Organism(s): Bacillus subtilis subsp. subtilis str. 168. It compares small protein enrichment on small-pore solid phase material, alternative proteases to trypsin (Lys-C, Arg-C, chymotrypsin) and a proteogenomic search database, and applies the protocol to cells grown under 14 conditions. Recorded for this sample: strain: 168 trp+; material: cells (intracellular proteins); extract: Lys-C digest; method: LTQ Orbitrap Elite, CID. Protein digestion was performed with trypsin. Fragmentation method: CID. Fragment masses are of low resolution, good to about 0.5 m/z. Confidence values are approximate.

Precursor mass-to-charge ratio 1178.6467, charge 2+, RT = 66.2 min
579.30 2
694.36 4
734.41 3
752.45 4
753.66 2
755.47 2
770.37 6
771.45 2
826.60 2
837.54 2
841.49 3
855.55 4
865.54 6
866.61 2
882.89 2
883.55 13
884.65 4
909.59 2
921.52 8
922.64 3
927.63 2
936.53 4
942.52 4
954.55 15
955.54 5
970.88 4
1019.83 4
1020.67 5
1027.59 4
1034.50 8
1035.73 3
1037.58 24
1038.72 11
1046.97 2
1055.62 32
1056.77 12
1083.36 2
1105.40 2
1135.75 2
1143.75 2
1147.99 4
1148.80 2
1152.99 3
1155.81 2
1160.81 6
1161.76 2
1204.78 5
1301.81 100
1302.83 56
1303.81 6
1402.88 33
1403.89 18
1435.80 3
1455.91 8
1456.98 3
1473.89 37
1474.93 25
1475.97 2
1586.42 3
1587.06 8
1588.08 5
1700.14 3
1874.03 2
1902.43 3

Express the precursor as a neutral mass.
2355.279 Da [(m/z − 1.00728) × 2].

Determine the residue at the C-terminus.
Lysine, symbol K.

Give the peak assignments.
- 579.30: y5+
- 694.36: y6+
- 921.52: y8+
- 1034.50: y9+
- 1204.78: y11+
- 1301.81: y12+
- 1402.88: y13+
- 1473.89: y14+
- 1587.06: y15+
- 1700.14: y16+
- 770.37: b8+
- 883.55: b9+
- 954.55: b10+
- 1055.62: b11+
- 1435.80: b15+
- 1455.91: y14-H2O+
- 752.45: b8-H2O+
- 865.54: b9-H2O+
- 936.53: b10-H2O+
- 1037.58: b11-H2O+
- 1135.75: b12-NH3+
- 855.55: a9+
- 771.45: b8+ isotope
- 884.65: b9+ isotope
- 922.64: y8+ isotope
- 955.54: b10+ isotope
- 1038.72: b11-H2O+ isotope
- 1056.77: b11+ isotope
- 1302.83: y12+ isotope
- 1403.89: y13+ isotope
- 1456.98: y14-H2O+ isotope
- 1474.93: y14+ isotope
- 1588.08: y15+ isotope

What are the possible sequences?
GVQGISDLIATPGLINLDFADVK
Confidence: 0.99